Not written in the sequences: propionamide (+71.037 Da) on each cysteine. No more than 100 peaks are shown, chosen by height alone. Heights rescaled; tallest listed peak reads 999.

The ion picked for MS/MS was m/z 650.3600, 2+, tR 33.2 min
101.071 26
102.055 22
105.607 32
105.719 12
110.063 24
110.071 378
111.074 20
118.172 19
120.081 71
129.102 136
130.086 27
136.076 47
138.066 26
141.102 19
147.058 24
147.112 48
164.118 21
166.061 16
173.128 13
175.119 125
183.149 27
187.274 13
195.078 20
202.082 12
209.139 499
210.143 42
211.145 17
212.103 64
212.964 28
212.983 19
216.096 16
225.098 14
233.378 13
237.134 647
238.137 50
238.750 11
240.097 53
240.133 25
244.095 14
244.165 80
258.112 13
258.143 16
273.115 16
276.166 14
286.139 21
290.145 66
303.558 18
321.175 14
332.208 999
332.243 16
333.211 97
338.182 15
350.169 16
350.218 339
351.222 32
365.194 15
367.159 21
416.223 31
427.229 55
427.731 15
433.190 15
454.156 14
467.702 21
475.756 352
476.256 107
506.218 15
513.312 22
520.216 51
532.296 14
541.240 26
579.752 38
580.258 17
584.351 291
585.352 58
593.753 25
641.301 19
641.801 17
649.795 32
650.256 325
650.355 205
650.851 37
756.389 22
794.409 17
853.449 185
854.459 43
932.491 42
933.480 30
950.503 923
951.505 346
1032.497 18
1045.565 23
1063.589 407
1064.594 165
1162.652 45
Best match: HVLPPGDAPAGLR 0.99
Modified residues: none; Monoisotopic mass: 1298.7095 Da; Precursor mass error: -3.1 ppm; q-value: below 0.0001; Organism: Bos taurus; Observed mass: 1298.705 Da
Labelled peaks:
immonium H 110.071
immonium H iso1 111.074
y1 175.119
internal LP-CO 183.149
a2 209.139
a2 iso1 210.143
internal LP 211.145
b2 237.134
b2 iso1 238.137
internal APA 240.133
b3-H2O 332.208
b3-H2O iso1 333.211
b3 350.218
b3 iso1 351.222
internal PPGD 367.159
y9++ 427.229
y9++ iso1 427.731
y10++ 475.756
y10++ iso1 476.256
y5 513.312
y11++ 532.296
y6 584.351
y6 iso1 585.352
y9 853.449
y9 iso1 854.459
y10-H2O 932.491
y10-NH3 933.480
y10 950.503
y10 iso1 951.505
y11 1063.589
y11 iso1 1064.594
y12 1162.652

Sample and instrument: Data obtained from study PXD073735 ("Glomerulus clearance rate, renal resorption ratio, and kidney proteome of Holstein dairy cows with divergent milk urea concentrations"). The sample originates from Bos taurus. Recorded for this sample: strain: German Holstein; material: kidney cortex and medulla; medium: total mixed ration, 15% crude protein. Proteins were digested with trypsin. Mass spectrometer used: Q Exactive HF.